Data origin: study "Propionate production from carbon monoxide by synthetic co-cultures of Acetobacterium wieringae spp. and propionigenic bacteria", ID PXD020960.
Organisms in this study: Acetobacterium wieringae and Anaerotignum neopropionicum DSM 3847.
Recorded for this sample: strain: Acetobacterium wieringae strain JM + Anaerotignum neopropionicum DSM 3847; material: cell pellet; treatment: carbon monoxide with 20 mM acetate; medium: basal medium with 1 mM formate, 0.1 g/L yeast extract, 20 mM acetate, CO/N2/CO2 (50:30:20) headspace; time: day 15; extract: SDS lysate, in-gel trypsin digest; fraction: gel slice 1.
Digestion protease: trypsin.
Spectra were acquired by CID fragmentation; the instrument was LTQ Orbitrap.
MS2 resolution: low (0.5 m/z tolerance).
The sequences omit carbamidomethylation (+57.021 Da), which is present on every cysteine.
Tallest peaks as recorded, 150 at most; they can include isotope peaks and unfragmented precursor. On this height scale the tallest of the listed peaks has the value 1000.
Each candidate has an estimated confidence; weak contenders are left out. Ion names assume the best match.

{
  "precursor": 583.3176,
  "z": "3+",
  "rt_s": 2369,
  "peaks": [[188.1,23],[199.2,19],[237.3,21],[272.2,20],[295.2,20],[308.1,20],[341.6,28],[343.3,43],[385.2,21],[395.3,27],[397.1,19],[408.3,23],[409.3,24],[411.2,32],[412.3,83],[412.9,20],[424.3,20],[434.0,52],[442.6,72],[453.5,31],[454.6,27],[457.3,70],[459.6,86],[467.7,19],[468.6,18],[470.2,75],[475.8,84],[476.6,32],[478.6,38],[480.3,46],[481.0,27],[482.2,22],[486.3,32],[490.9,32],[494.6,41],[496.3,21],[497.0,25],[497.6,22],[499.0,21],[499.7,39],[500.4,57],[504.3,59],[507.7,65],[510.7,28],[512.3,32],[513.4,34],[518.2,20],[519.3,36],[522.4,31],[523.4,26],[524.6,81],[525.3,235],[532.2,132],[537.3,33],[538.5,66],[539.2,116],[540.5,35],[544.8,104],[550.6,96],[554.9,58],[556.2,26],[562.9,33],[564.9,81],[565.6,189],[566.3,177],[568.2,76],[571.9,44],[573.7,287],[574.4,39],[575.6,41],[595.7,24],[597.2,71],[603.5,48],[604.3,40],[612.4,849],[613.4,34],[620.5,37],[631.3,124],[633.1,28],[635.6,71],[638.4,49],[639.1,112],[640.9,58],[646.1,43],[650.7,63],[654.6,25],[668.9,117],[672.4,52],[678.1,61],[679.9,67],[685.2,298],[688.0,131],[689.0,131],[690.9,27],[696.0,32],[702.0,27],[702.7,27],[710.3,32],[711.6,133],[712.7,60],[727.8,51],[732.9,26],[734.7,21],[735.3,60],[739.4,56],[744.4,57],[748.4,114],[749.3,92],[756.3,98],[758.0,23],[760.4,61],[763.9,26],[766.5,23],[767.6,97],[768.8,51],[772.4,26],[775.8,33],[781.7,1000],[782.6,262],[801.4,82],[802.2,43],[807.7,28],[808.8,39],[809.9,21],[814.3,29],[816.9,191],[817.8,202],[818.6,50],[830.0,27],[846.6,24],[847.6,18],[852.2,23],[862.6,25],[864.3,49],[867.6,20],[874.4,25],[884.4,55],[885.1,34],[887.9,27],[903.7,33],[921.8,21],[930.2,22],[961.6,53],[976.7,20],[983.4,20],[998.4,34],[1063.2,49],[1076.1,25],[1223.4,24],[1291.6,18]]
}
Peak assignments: 457.3 is y3 +YM(+15.99)K, 685.2 is y5 +VE, 756.3 is y6 +A, 884.4 is y7 +Q, 612.4 is y10++ +PIE, 668.9 is y11++ +I, 817.8 is y14++ +ANI, 412.3 is b4, 525.3 is b5 +I, 735.3 is b7 +PI, 532.2 is b10++ +EQA, 1291.6 is b12 +VE, 801.4 is b14++ +YM(+15.99)
Rank 1: LANIIPIEQAVEYM(+15.99)K
Posterior probability: 99%
Precursor mass error: +4.8 ppm
Cleavages seen: 9 of 14
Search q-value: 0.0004
From protein: Pyruvate:ferredoxin oxidoreductase (nifJ_3, A0A136WEC6)
Residues: 569-583
Protein's organism: Anaerotignum neopropionicum
Order not shown by the fragments: A2-I4, P6-I7, V11-E12, Y13-M14